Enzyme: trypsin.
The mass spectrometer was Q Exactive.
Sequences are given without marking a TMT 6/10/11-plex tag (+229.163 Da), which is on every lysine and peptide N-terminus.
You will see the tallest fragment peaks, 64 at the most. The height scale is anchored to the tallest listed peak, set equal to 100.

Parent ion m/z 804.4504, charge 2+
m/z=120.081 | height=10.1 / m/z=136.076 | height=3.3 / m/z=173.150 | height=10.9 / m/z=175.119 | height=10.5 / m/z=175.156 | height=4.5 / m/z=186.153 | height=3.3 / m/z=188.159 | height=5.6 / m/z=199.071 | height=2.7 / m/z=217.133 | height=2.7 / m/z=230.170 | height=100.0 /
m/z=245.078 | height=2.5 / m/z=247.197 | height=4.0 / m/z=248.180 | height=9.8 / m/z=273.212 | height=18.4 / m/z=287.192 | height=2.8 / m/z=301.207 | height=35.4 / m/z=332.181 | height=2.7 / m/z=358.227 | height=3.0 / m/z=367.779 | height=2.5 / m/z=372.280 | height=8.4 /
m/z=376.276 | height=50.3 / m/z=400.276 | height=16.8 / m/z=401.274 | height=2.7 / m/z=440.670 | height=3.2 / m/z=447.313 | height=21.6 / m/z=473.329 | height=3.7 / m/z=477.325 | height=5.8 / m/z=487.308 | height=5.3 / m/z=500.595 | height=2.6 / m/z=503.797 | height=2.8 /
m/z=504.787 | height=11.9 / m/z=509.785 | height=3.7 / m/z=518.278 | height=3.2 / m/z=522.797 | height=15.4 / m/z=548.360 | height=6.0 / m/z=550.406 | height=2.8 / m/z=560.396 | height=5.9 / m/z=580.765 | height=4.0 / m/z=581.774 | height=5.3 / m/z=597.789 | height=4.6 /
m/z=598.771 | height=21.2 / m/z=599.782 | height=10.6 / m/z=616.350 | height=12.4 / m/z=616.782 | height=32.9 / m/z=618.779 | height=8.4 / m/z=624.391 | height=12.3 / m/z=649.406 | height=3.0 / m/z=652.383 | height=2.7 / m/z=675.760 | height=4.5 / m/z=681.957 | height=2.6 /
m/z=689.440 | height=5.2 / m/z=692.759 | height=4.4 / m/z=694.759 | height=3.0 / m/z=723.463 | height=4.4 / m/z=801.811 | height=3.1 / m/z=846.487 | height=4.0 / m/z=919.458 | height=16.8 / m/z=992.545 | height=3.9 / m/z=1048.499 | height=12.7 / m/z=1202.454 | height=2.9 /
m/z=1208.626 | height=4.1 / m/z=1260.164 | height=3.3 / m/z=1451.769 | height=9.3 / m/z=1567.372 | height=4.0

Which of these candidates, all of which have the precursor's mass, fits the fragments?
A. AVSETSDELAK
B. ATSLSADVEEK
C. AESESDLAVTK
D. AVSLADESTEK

Chosen: A (AVSETSDELAK). For the b and y ions, the match counts are 12 for A, 2 for B, 3 for C and 5 for D.

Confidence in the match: high, 99%
Ions assigned: 230.170: tag ion | 273.212: a1+ | 301.207: b1+ | 372.280: a2+ | 376.276: y1+ | 400.276: b2+ | 447.313: y2+ | 487.308: b3+ | 560.396: y3+ | 616.350: b4+ | 689.440: y4+ | 919.458: b7+ | 992.545: y7+ | 1048.499: b8+ | 1208.626: y9+